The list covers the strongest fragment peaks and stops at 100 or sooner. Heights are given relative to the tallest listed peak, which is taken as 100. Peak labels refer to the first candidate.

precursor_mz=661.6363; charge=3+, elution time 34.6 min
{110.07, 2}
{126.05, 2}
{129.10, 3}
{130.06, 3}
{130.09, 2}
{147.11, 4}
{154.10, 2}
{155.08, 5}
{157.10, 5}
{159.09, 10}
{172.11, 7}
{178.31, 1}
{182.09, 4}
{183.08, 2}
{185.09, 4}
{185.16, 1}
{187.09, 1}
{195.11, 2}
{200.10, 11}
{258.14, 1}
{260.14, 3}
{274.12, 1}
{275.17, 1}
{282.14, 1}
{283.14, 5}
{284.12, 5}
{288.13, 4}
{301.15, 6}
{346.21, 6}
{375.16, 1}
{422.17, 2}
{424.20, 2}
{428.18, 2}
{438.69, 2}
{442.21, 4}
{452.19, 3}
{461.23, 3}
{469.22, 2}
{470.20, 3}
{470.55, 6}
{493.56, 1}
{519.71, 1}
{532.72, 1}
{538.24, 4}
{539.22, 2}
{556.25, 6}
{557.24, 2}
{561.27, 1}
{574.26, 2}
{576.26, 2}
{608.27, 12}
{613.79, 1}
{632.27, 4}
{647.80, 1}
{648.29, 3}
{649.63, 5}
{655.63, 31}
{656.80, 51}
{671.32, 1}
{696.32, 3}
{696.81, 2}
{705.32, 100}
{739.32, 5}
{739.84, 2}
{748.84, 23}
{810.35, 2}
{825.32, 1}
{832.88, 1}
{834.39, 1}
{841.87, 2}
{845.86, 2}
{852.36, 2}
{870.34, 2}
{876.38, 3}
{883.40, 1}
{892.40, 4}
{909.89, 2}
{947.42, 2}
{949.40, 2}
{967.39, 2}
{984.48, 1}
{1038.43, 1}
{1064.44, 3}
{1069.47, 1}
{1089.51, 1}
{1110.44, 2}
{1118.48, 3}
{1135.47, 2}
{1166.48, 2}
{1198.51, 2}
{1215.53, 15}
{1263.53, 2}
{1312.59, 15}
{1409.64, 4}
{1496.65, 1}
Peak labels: 110.07 [imm(H)] | 129.10 [y1-18] | 130.09 [y1-17] | 147.11 [y1] | 155.08 [internal PG] | 157.10 [internal SP-28] | 159.09 [imm(W)] | 172.11 [a2] | 182.09 [b2-18] | 183.08 [b2-17] | 185.09 [internal SP] | 195.11 [internal PP] | 200.10 [b2] | 258.14 [y2-17] | 260.14 [internal TW-28] | 274.12 [internal WS] | 275.17 [y2] | 282.14 [internal SPP] | 283.14 [b3-18] | 284.12 [b3-17] | 288.13 [internal TW] | 301.15 [b3] | 346.21 [y3] | 375.16 [internal TWS] | 438.69 [y7^2] | 461.23 [y4] | 469.22 [b4-18] | 470.20 [b4-17] | 556.25 [b5-18] | 557.24 [b5-17] | 574.26 [b5] | 576.26 [y5] | 608.27 [y11^2] | 613.79 [b12-18^2] | 647.80 [y12-18^2] | 648.29 [y12-17^2] | 655.63 [precursor-18^3] | 656.80 [y12^2] | 696.32 [y13-18^2] | 696.81 [y13-17^2] | 705.32 [y13^2] | 739.32 [y6] | 739.84 [y14-18^2] | 748.84 [y14^2] | 810.35 [b15-18^2] | 832.88 [y15-18^2] | 841.87 [y15^2] | 845.86 [b16-18^2] | 876.38 [y7] | 883.40 [y16-18^2] | 892.40 [y16^2] | 909.89 [b17-18^2] | 947.42 [y8] | 1089.51 [b11-18] | 1118.48 [y10] | 1198.51 [y11-17] | 1215.53 [y11] | 1312.59 [y12] | 1409.64 [y13]
Proposed sequence: QATWSPPPGNAHYDDAQK
Confidence: 99%
Next best: none
Intensity explained: 85% | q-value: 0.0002

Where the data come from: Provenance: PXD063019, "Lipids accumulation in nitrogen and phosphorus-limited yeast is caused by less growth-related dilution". The study's record names Yarrowia lipolytica and Rhodotorula toruloides. Conditions of this sample: strain: IFO0880; material: cells; method: label-free data-dependent acquisition, Orbitrap Fusion Lumos. Digestion: trypsin. Acquired with HCD fragmentation.